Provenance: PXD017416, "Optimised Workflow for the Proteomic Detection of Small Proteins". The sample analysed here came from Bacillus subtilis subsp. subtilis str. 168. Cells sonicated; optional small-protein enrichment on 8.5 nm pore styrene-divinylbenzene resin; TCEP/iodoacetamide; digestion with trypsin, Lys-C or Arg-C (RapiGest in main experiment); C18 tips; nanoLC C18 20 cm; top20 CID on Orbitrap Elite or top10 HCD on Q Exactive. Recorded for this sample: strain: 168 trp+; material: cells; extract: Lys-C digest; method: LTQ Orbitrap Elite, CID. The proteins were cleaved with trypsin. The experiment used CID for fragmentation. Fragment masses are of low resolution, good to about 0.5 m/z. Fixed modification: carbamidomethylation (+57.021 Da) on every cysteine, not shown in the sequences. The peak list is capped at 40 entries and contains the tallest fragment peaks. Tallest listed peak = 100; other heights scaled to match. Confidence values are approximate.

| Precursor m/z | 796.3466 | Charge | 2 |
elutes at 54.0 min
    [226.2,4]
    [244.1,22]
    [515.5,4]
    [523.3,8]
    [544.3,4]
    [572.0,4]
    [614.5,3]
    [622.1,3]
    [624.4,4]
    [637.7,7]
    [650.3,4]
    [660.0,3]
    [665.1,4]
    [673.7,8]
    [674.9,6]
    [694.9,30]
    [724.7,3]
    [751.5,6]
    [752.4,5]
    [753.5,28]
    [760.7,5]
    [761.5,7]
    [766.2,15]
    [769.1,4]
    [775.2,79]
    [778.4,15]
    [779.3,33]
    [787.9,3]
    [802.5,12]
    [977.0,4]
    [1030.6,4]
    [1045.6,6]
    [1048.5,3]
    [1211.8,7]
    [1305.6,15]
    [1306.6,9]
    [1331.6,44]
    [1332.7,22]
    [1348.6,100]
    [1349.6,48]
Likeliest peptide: [Carbamyl]-CDLDICEQRDPK
Probability correct: 90%
PTMs: carbamylation on the N-terminus | Theoretical neutral mass: 1590.6766 Da | Precursor mass error: +1.3 ppm | Order taken from the database: L3-D4, I5-Q8, R9-D10, P11-K12
Matched peaks: {"226.2": "y2-H2O", "244.1": "y2", "515.5": "y4", "523.3": "y8 2+", "572.0": "y9-H2O 2+", "637.7": "y10 2+", "694.9": "y11 2+", "802.5": "b6-H2O", "1045.6": "y8", "1331.6": "b10-NH3", "1332.7": "b10-NH3 isotope", "1348.6": "b10", "1349.6": "b10 isotope"}